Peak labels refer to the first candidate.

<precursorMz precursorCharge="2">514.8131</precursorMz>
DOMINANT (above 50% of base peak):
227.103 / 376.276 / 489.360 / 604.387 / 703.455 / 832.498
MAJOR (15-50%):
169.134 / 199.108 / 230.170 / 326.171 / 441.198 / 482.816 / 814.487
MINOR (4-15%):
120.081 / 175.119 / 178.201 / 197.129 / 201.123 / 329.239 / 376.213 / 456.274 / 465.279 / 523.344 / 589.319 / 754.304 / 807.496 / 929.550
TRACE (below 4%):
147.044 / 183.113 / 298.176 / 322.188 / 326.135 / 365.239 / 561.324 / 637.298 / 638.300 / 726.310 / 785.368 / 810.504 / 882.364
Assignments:
y1 +K(+229.16)	376.28
y2 +I	489.36
y3 +D	604.39
y4 +V	703.46
y5 +E	832.50
y6 +P	929.55
y6++	465.28
b2 +VP	197.13
b3 +E	326.17
y5-H2O	814.49
y6-H2O++	456.27
a2	169.13
a3	298.18
internal PE-CO	199.11
internal PE	227.10
internal PEVD	441.20
whole tag	230.17
What it could be:
1) VPEVDIK(+229.16) [0.99]
PTMs: a TMT 6/10/11-plex tag on K7
Theoretical neutral mass: 1027.6117 Da
Precursor error: -0.0 ppm
Explained intensity: 85%
Backbone bonds with an ion: 6 of 6
From protein: AHNAK nucleoprotein (Ahnak, E9Q616)
Taxon: Mus musculus

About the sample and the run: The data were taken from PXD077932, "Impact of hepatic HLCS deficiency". Sampled organism(s): Mus musculus. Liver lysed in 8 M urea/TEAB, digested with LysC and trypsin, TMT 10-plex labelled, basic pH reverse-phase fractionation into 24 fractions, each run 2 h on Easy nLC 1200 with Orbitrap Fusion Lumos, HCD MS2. Sample conditions: run type: fraction series; material: liver; genotype: Hlcs floxed; time: 24 h fasted; tmt mix: eGFP-injected control and iCre-injected Hlcs liver knockout; fraction: 12. Digestion: trypsin. Acquisition: HCD on Orbitrap Fusion Lumos.